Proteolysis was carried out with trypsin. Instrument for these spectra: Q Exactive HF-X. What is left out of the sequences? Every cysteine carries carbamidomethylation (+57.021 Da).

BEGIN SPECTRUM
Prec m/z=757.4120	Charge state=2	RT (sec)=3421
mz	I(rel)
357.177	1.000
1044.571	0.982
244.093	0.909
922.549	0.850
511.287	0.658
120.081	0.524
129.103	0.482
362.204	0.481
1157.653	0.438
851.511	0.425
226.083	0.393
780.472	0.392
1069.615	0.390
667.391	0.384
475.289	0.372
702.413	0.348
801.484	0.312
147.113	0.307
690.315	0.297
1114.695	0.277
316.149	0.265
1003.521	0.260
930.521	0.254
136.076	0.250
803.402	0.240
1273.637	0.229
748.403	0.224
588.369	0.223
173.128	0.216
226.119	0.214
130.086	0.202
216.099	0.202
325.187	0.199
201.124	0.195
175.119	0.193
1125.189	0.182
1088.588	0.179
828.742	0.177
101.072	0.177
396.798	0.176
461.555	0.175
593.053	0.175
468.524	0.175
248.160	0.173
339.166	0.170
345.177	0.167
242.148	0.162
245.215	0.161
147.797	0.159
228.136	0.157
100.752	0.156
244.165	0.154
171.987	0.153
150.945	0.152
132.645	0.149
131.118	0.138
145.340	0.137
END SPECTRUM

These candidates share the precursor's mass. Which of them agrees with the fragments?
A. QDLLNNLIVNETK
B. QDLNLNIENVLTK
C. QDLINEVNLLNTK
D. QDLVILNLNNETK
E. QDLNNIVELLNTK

QDLINEVNLLNTK, option C. Match counts for b and y ions: 7 for A, 6 for B, 12 for C, 5 for D and 8 for E.

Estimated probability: 99%
Ion assignments: y1 (147.113), y2 (248.160), y3 (362.204), y4 (475.289), y5 (588.369), y6 (702.413), y7 (801.484), y8 (930.521), y9 (1044.571), y10 (1157.653), b2 (244.093), b3 (357.177), y1-H2O (129.103), y1-NH3 (130.086), y3-NH3 (345.177), b2-H2O (226.083), b3-H2O (339.166), a1 (101.072), a2 (216.099), parent-H2O²⁺ (748.403), internal-IN (228.136)
Probably mixed in: VTDEFAALRPPGQL (2+, m/z 757.40): b2 (201.124), b3 (316.149), y5 (511.287), y6 (667.391), y7 (780.472), y8 (851.511), y9 (922.549), b9 (1003.521), y10 (1069.615)